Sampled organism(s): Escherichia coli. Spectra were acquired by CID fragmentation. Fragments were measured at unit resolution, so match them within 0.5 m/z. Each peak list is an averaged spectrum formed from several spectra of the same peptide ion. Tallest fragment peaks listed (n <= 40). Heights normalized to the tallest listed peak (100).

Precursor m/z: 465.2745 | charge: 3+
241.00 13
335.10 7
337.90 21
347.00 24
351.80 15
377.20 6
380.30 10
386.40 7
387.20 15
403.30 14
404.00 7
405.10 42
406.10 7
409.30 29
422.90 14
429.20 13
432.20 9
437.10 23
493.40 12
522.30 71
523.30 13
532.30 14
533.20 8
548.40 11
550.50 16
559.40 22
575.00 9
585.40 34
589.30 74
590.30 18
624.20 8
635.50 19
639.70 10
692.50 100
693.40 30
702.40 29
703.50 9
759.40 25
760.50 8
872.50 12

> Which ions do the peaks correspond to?
y6++	347.00
b7++	351.80
b8++	380.30
y7++ or a4	403.30
y3	409.30
y8++	432.20
b9++	437.10
b10++	493.40
y4	522.30
y4 isotope	523.30
b5	532.30
y11-H2O++	550.50
y11++	559.40
b11++	575.00
b6	589.30
b6 isotope	590.30
b12++	624.20
y5	635.50
y6	692.50
y6 isotope	693.40
b7	702.40
b7 isotope	703.50
b8	759.40
b8 isotope	760.50
b9	872.50

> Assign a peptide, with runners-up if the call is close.
LYGPTGIGILYVK - near certain, 99%

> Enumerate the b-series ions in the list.
b5, b6, b7, b8, b9, b10, b11 and b12.

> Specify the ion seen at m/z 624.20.
mz=624.20; ion=b12++; description=the first 12 residues (LYGPTGIGILYV), charge 2+

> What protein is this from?
Cysteine desulfurase (sufS, P77444), residues 227 to 239.

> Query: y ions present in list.
y3, y4, y5, y6, y8 and y11.